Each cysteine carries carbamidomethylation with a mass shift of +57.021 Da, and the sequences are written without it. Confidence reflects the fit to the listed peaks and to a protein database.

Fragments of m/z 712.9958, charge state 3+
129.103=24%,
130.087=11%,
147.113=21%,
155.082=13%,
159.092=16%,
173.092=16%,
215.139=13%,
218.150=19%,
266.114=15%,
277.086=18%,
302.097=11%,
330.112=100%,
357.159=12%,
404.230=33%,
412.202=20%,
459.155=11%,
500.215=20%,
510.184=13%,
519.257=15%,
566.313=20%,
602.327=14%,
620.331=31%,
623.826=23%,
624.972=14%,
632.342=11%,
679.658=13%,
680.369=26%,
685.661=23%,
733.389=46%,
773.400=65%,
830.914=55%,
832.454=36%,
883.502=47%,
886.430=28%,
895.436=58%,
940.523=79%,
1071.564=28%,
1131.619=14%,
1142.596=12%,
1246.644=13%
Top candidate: EAM(ox)EDGEIDGNKVTLDWAK
Estimated probability: 0.99
Modifications: oxidation on M3
Chemical formula: C90H141N23O35S
Monoisotopic mass: 2135.9681 Da
Explained intensity: 67%
Bond coverage: 13 of 18
Observed mass: 2135.966 Da
Residues whose order the peaks leave open: E1-M3, G6-E7, G10-K12
Peak labels:
129.103=24% <y(1)-H2O>,
130.087=11% <y(1)-NH3>,
147.113=21% <y(1)>,
155.082=13% <unknown>,
159.092=16% <immonium W>,
173.092=16% <a(2)>,
215.139=13% <internal-TL>,
218.150=19% <y(2)>,
266.114=15% <unknown>,
277.086=18% <internal-M(ox)E>,
302.097=11% <internal-EDG>,
330.112=100% <b(3)-H2O>,
357.159=12% <unknown>,
404.230=33% <y(3)>,
412.202=20% <unknown>,
459.155=11% <b(4)-H2O>,
500.215=20% <unknown>,
510.184=13% <unknown>,
519.257=15% <y(4)>,
566.313=20% <y(10)++>,
602.327=14% <unknown>,
620.331=31% <unknown>,
623.826=23% <y(11)++>,
624.972=14% <unknown>,
632.342=11% <y(5)>,
679.658=13% <unknown>,
680.369=26% <y(12)++>,
685.661=23% <unknown>,
733.389=46% <y(6)>,
773.400=65% <y(14)++>,
830.914=55% <y(15)++>,
832.454=36% <y(7)>,
883.502=47% <unknown>,
886.430=28% <y(16)-H2O++>,
895.436=58% <y(16)++>,
940.523=79% <unknown>,
1071.564=28% <unknown>,
1131.619=14% <y(10)>,
1142.596=12% <unknown>,
1246.644=13% <y(11)>

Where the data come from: In terms of species, the sample is from Homo sapiens. Enzyme: trypsin. The peptide ions were fragmented by HCD.